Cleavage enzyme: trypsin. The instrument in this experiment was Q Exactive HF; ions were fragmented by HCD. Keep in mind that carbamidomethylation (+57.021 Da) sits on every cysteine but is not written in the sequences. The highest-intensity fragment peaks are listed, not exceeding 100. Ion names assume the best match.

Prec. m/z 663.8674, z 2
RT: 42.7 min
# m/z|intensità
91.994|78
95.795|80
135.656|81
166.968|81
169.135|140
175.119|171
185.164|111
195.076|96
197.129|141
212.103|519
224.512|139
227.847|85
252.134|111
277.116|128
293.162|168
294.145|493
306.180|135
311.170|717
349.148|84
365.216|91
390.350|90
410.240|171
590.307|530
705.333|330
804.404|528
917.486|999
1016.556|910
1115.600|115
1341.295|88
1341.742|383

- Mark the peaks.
  y1 +R 175.119
y5 590.307
y6 +D 705.333
y7 +V 804.404
y8 +L 917.486
y9 +V 1016.556
b2 +NP 212.103
b3 +V 311.170
b4 +V 410.240
b2-NH3 195.076
b3-H2O 293.162
b3-NH3 294.145
int. PV-CO 169.135
int. PV 197.129

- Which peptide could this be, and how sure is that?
  NPVVLVDACAIR (prob. 99%)

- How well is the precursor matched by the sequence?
  That is an error of +5.8 ppm, since the calculated m/z is 663.8636.

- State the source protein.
  Pyruvate decarboxylase (SMACR_03488, A0A8S8ZJ11), residues 221 to 232.

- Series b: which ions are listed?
  b2, b3 and b4.

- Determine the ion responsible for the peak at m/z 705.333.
  For m/z 705.333, the assignment is y6: the last 6 residues (DACAIR), charge 1+.